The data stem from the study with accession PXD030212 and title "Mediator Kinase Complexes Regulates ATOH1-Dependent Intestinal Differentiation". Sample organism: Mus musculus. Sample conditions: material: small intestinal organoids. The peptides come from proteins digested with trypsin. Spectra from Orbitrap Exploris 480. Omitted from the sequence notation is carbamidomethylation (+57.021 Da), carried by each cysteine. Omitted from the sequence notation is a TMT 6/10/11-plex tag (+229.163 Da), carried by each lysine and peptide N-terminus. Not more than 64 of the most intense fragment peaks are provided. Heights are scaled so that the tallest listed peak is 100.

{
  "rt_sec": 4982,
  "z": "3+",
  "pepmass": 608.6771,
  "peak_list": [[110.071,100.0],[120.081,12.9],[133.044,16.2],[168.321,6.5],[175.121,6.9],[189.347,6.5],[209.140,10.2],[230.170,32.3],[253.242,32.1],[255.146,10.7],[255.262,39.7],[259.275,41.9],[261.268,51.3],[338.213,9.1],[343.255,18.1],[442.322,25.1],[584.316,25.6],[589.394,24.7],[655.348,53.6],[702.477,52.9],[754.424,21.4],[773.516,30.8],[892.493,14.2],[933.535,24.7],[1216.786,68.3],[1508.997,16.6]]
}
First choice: LVFLACHVAPTNPR (0.99)
Modifications: only the fixed ones
Precursor error: +0.9 ppm
Explained intensity: 61%
Bond coverage: 10 of 13
Protein's organism: Mus musculus
Neutral mass: 1823.009 Da
Order not shown by the fragments: P10-P13
Annotated peaks:
110.071 H immonium
120.081 F immonium
133.044 C(cam) immonium
175.121 y(1)
230.170 whole tag
255.146 y(2)-NH3
343.255 b(1)
442.322 b(2)
584.316 y(5)
589.394 b(3)
655.348 y(6)
702.477 b(4)
754.424 y(7)
773.516 b(5)
933.535 b(6)